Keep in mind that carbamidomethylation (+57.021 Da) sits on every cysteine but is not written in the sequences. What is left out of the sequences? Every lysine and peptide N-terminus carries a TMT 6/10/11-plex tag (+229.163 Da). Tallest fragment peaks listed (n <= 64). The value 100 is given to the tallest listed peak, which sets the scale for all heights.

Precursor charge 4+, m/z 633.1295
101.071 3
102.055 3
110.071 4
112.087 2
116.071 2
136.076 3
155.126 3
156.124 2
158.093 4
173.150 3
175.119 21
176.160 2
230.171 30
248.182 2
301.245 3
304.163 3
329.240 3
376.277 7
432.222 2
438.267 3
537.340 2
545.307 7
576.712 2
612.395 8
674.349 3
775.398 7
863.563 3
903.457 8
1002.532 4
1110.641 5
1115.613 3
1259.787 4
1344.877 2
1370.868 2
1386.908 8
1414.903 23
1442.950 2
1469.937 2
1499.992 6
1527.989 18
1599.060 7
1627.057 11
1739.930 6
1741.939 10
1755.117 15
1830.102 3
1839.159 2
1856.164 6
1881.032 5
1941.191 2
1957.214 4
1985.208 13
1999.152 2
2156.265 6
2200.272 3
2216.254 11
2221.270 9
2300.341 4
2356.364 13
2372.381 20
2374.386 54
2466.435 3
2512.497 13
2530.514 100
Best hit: VQKNKELVQTEIQER - 99%
Chemical formula: C102[13C]12H196N27[15N]3O33
Theoretical neutral mass: 2528.4895 Da
Explained intensity: 40%
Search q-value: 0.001
Protein match: Nesprin-2 (SYNE2, Q8WXH0)
What each peak is:
101.071,immonium Q
102.055,immonium E
112.087,immonium R-NH3
158.093,y1-NH3
175.119,y1
230.171,whole tag
301.245,a1
304.163,y2
329.240,b1
432.222,y3
545.307,y4
674.349,y5
775.398,y6
903.457,y7
1002.532,y8
1115.613,y9
1386.908,a6
1414.903,b6
1499.992,a7
1527.989,b7
1599.060,a8
1627.057,b8
1755.117,b9
1856.164,b10
1957.214,a11
1985.208,b11

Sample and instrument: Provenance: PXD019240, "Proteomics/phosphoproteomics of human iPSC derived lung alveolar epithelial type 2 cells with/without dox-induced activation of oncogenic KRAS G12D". The sample comes from Homo sapiens. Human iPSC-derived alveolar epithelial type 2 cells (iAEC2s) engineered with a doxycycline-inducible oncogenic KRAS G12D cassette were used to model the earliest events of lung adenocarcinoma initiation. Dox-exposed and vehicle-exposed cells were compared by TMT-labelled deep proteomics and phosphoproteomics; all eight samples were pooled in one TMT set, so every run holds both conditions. Conditions of this sample: strain: iPSC line with NKX2-1 GFP and SFTPC tdTomato reporters; material: iPSC-derived alveolar epithelial type 2 cells; genotype: doxycycline-inducible KRAS G12D in AAVS1; extract: whole proteome; tmt mix: doxycycline vs vehicle. Proteins were cut into peptides with trypsin. Acquisition was done on Q Exactive HF-X. Fragments with a clear isotope pattern were recalculated as singly charged ions.